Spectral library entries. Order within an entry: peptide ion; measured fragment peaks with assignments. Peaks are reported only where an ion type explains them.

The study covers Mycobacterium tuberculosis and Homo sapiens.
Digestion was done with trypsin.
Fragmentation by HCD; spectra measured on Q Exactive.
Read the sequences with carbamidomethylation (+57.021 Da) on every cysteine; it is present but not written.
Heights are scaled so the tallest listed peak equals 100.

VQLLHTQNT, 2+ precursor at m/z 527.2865
[101.071,26] [immonium Q]
[102.055,15] [y1-H2O]
[110.071,48] [immonium H]
[120.066,23] [y1]
[211.107,52] [b2-NH3]
[216.097,25] [y2-H2O]
[217.081,23] [y2-NH3]
[228.133,100] [b2]
[234.107,13] [y2]
[341.218,20] [b3]
[344.154,13] [y3-H2O]
[364.234,40] [LLH internal]
[465.281,18] [LLHT internal]
[582.261,18] [y5-H2O]
[600.269,29] [y5]
[713.352,12] [y6]
[809.410,14] [y7-NH3]
[826.438,27] [y7]
[937.473,18] [y8-NH3]
How sure: 99%

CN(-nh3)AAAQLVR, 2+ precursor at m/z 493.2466
[101.071,3] [immonium Q]
[115.086,7] [AA-CO internal]
[143.081,8] [AA internal]
[175.118,42] [y1]
[200.102,12] [AQ internal]
[213.160,4] [LV internal]
[257.160,7] [y2-NH3]
[258.053,44] [b2]
[271.138,3] [AAQ internal]
[274.187,20] [y2]
[301.096,32] [a3]
[313.186,7] [AQL internal]
[329.090,82] [b3]
[370.242,3] [y3-NH3]
[372.131,4] [a4]
[383.100,7] [b4-NH3]
[387.269,24] [y3]
[400.127,27] [b4]
[471.162,8] [b5]
[497.321,3] [y4-H2O]
[498.301,11] [y4-NH3]
[515.328,47] [y4]
[569.335,8] [y5-NH3]
[586.364,100] [y5]
[657.403,41] [y6]
[728.440,6] [y7]
How sure: 90%

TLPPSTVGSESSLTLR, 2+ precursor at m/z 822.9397
[175.118,9] [y1]
[185.092,3] [PS internal]
[187.143,10] [a2]
[201.124,3] [TV internal]
[211.143,3] [LP internal]
[215.138,11] [b2]
[240.134,2] [TVG-H2O internal]
[258.145,5] [TVG internal]
[282.145,5] [PPS internal]
[383.193,3] [PPST internal]
[482.262,3] [PPSTV internal]
[667.351,9] [y13^2]
[706.871,5] [y14-H2O^2]
[707.376,5] [y14-H2O^2+i]
[715.875,100] [y14^2]
[805.442,4] [y7]
[892.473,4] [y8]
[949.492,19] [y9]
[1048.567,6] [y10]
[1149.601,6] [y11]
[1236.637,6] [y12]
[1333.690,11] [y13]
[1430.742,4] [y14]
How sure: 99%

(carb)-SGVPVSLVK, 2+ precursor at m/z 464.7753
[129.102,34] [y1-H2O]
[130.086,5] [y1-NH3]
[131.045,5] [b1]
[147.112,17] [y1]
[170.056,34] [b2-H2O]
[188.066,12] [b2]
[246.180,11] [y2]
[259.139,33] [a3]
[266.148,12] [PVS-H2O internal]
[284.160,32] [PVS internal]
[287.135,5] [b3]
[321.712,18] [y6^2]
[397.243,35] [PVSL internal]
[446.294,16] [y4]
[545.364,10] [y5]
[642.416,100] [y6]
How sure: 85%